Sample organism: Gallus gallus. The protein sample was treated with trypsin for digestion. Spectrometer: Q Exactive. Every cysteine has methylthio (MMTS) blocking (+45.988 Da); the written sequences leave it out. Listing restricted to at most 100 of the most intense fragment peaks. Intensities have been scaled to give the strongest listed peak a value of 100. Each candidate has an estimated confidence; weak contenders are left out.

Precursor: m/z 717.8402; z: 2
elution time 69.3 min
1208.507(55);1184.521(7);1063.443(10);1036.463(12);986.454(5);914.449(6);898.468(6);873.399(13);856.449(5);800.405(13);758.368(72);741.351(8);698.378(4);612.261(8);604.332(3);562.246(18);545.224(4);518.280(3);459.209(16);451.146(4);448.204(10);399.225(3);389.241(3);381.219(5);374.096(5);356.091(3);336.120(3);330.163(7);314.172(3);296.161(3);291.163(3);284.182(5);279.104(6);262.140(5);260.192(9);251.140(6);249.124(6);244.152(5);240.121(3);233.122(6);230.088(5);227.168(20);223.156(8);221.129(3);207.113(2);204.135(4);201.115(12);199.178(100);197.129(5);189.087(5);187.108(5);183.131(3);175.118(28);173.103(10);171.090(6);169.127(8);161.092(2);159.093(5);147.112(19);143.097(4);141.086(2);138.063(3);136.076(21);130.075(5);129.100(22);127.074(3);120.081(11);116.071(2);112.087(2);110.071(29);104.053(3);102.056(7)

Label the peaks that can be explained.
147.112: y1 | 262.140: y2 | 448.204: y4 | 562.246: y5 | 758.368: y7 | 873.399: y8 | 1036.463: y9 | 1208.507: y11 | 399.225: b4 | 545.224: y5-NH3 | 199.178: a2 | 197.129: internal PV | 336.120: internal GDY | 451.146: internal GDYD | 612.261: internal PVNGED | 102.056: imm E | 136.076: imm Y

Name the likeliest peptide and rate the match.
LIGDYDPVNGEDK [confident]